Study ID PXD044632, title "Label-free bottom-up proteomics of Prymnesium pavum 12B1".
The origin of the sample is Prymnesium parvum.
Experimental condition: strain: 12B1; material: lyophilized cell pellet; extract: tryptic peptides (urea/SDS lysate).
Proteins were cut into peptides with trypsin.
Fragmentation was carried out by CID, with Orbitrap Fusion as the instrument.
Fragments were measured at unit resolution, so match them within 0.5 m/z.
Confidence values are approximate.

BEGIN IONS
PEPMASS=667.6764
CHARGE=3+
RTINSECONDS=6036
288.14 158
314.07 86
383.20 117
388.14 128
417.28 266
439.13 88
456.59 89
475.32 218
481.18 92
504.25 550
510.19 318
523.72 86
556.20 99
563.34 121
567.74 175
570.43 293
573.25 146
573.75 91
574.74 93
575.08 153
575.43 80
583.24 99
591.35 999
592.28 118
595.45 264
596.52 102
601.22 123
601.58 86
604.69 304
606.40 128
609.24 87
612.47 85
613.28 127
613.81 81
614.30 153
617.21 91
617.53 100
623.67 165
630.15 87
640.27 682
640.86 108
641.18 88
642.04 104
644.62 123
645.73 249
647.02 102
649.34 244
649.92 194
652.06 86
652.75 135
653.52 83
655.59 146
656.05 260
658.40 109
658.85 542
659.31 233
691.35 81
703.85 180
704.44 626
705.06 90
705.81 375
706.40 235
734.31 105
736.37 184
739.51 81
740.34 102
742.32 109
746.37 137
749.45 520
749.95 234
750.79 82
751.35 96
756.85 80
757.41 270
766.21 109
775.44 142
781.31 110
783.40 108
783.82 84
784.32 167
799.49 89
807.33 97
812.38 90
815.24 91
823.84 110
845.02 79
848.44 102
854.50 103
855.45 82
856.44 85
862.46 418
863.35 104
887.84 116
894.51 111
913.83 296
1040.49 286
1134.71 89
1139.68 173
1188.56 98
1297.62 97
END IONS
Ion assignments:
288.14,y2 +LR
417.28,y3 +E
504.25,y4 +S
591.35,y5 +S
704.44,y6 +L
775.44,y7 +A
862.46,y8 +S
823.84,y18(2+)
783.40,b10
854.50,b11 +A
1040.49,b13 +DA
1139.68,b14 +V
570.43,b14(2+)
613.81,b15(2+) +S
1297.62,b16 +A
649.34,b16(2+)
705.81,b17(2+) +L
749.45,b18(2+) +S
757.41,y7-H2O
604.69,b15-H2O(2+)
640.27,b16-H2O(2+)
592.28,y5 M+1
863.35,y8 M+1
Putative peptide: LAAVGAADGGADAVSALSSELR
Reliability: 0.99
PTMs: none | Chemical formula: C83H141N25O32 | Mass error: -5.0 ppm | Bond coverage: 11 of 21 | From protein: KIF-binding protein (AB1Y20_018313, A0AB34JNV3) | Organism: Prymnesium parvum | Observed mass: 2000.007 Da | Order not shown by the fragments: L1-V4, G5-G10, D12-A13, L21-R22